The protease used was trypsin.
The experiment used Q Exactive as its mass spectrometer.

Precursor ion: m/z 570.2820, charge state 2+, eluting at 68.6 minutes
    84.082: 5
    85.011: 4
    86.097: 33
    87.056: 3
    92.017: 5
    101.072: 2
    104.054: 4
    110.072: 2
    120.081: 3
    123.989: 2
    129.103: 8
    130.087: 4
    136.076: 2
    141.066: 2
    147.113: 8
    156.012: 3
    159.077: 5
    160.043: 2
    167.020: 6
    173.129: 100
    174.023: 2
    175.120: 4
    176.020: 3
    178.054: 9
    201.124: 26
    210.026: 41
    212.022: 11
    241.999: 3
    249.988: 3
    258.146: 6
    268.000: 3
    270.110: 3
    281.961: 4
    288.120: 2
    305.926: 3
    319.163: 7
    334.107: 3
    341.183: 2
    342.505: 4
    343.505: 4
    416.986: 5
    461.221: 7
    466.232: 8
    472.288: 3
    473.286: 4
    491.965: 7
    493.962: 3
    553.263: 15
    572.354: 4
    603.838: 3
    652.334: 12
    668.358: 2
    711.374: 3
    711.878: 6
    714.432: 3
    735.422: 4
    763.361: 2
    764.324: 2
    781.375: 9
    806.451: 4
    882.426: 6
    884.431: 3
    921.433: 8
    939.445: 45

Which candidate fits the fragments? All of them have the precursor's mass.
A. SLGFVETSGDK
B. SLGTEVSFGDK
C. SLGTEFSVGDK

(B)

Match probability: 99%
Ion assignments: y1 147.113, y3 319.163, y4 466.232, y5 553.263, y6 652.334, y7 781.375, y8 882.426, y9 939.445, b2 201.124, b3 258.146, y1-H2O 129.103, y1-NH3 130.087, y7-H2O 763.361, y9-H2O 921.433, y9-H2O^2 461.221, b4-H2O 341.183, a2 173.129, internal GT-H2O 141.066, internal GT 159.077, internal GTE-H2O 270.110, internal GTE 288.120, imm K-NH3 84.082, imm L/I 86.097, imm F 120.081